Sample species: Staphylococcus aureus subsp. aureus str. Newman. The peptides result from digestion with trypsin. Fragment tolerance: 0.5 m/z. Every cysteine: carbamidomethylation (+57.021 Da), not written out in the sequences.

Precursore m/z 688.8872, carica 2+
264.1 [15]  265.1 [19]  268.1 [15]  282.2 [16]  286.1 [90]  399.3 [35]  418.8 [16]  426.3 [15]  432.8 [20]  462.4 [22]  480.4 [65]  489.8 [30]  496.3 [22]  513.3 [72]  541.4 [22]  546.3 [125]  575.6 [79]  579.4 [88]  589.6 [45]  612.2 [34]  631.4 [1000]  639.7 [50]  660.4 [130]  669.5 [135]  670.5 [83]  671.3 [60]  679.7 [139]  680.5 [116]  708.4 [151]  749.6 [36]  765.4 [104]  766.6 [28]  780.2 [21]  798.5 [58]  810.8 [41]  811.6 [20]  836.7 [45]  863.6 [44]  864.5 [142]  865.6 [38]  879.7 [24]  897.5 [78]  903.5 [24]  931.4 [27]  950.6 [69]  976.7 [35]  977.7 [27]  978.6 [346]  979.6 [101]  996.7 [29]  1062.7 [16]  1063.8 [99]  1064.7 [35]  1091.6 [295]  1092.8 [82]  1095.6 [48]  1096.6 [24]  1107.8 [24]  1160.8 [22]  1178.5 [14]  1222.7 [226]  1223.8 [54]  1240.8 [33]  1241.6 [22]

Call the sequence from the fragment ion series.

Precursor m/z = 688.8872, charge = 2+, neutral mass = 1375.760 Da.

Start at 19.018 (water plus a proton) and follow the y series from the C-terminus:
y ion 286.1: +267.1 = unidentified residues
y ion 399.3: +113.2 = L/I
y ion 513.3: +114.0 = N
y ion 669.5: +156.2 = a gap, perhaps R, or G + V
y ion 798.5: +129.0 = E
y ion 897.5: +99.0 = V
y ion 996.7: +99.2 = V
y ion 1095.6: +98.9 = V
Going from the last y ion to the whole peptide (MH+): 281.2 = unidentified residues

b ladder as read from the N-terminus, with a proton (1.007) as the base:
b ion 282.2: +281.2 = unidentified residues
b ion 480.4: +198.2 = a gap, perhaps P + T, or V + V
b ion 579.4: +99.0 = V
b ion 708.4: +129.0 = E
b ion 765.4: +57.0 = G
b ion 864.5: +99.1 = V
b ion 978.6: +114.1 = N
b ion 1091.6: +113.0 = L/I
b ion 1222.7: +131.1 = M
MH+ minus water minus the last b ion: 136.1 = unidentified residues

These singly charged ions give only part of the sequence: [281.2 Da]VVVEGVNLM[136.1 Da]. Leu and Ile weigh the same, so both are written L.

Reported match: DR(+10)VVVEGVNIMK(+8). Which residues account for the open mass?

- DR(+10): calculated 281.136, observed 281.2
- K(+8): calculated 136.109, observed 136.1
Its calculated mass is 1375.761 Da, and the precursor gives 1375.760.

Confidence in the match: high, 99%
Peak labels: {"y2": 286.1, "y3": 399.3, "y4": 513.3, "y6": 669.5, "y7": 798.5, "y8": 897.5, "y9": 996.7, "y10": 1095.6, "y11++": 631.4, "b2": 282.2, "b4": 480.4, "b5": 579.4, "b6": 708.4, "b7": 765.4, "b8": 864.5, "b9": 978.6, "b10": 1091.6, "b10++": 546.3, "b11": 1222.7, "y4-NH3": 496.3, "b2-H2O": 264.1, "b2-NH3": 265.1, "b4-H2O": 462.4, "a9": 950.6, "precursor-H2O++": 679.7, "b7 M+1": 766.6, "b8 M+1": 865.6, "b10 M+1": 1092.8, "y10 M+1": 1096.6, "b11 M+1": 1223.8}